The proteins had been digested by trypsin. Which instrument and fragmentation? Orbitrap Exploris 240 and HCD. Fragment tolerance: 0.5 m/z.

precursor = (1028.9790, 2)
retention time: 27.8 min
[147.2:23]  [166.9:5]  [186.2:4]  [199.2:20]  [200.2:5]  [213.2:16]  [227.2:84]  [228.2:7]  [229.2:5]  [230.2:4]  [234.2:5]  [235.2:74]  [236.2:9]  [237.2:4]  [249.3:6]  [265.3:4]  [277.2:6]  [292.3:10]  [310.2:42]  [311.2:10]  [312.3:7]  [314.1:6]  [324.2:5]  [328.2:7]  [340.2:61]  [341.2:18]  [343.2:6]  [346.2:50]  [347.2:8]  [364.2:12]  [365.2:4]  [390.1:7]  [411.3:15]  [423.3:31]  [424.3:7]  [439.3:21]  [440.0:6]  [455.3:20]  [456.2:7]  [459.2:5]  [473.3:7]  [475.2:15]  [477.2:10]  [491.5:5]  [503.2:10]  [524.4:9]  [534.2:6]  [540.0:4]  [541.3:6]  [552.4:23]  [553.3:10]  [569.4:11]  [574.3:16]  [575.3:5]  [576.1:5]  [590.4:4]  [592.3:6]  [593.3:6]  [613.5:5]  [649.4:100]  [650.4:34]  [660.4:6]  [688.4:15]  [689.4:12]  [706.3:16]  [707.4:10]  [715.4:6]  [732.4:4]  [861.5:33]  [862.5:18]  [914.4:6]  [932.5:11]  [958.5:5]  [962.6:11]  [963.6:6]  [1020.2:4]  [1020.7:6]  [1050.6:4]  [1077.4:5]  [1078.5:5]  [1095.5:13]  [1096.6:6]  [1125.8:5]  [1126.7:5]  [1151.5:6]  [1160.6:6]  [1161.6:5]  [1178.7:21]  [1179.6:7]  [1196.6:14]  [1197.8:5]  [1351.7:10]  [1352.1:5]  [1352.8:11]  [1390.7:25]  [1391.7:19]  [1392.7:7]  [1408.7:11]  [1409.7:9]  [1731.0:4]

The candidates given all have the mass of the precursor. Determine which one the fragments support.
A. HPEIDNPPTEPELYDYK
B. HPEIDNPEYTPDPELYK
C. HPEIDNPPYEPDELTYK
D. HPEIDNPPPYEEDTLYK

Selected: B, HPEIDNPEYTPDPELYK.

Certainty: almost certain
Identified fragments: 147.2 y1, 310.2 y2, 423.3 y3, 552.4 y4, 649.4 y5, 861.5 y7, 962.6 y8, 1351.7 y11, 235.2 b2, 364.2 b3, 477.2 b4, 592.3 b5, 706.3 b6, 932.5 b8, 1095.5 b9, 1196.6 b10, 1408.7 b12, 292.3 y2-H2O, 346.2 b3-H2O, 459.2 b4-H2O, 574.3 b5-H2O, 688.4 b6-H2O, 914.4 b8-H2O, 1178.7 b10-H2O, 1390.7 b12-H2O, 1731.0 b15-NH3, 1020.2 parent-H2O²⁺, 365.2 b3 13C, 424.3 y3 13C, 553.3 y4 13C, 650.4 y5 13C, 862.5 y7 13C, 963.6 y8 13C, 1096.6 b9 13C, 1197.8 b10 13C, 1409.7 b12 13C